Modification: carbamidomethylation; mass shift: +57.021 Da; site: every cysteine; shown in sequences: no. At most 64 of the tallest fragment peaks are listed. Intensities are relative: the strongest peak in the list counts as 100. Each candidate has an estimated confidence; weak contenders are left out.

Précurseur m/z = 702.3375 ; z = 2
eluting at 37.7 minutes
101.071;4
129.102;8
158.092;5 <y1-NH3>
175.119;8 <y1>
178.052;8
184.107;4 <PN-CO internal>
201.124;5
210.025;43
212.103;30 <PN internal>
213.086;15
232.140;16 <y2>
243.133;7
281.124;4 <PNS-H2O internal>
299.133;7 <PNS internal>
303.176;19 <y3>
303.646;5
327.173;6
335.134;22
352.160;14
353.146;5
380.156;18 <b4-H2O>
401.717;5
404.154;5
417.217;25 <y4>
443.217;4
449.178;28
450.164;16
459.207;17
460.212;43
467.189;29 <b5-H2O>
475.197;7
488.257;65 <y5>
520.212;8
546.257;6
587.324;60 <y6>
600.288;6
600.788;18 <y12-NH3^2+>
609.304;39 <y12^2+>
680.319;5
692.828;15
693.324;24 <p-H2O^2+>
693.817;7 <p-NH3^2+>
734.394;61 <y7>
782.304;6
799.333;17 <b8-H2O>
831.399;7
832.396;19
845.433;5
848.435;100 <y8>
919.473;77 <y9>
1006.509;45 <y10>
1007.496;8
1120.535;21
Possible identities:
- EGPNSANFVANAGR - 99%
Mods: none
Calculated mass: 1402.6589 Da
Error: +1.1 ppm
Backbone bonds with an ion: 11 of 13
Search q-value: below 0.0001
Protein match: GNAT family acetyltransferase (RAM_47035, A0A9R0P7W8)
Residues: 136-149
Organism: Amycolatopsis mediterranei
Precursor neutral mass: 1402.660 Da

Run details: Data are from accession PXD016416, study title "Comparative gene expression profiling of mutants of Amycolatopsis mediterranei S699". organism=Amycolatopsis mediterranei S699. Experimental condition: material: cells. Digestion protease: trypsin. Run on Q Exactive.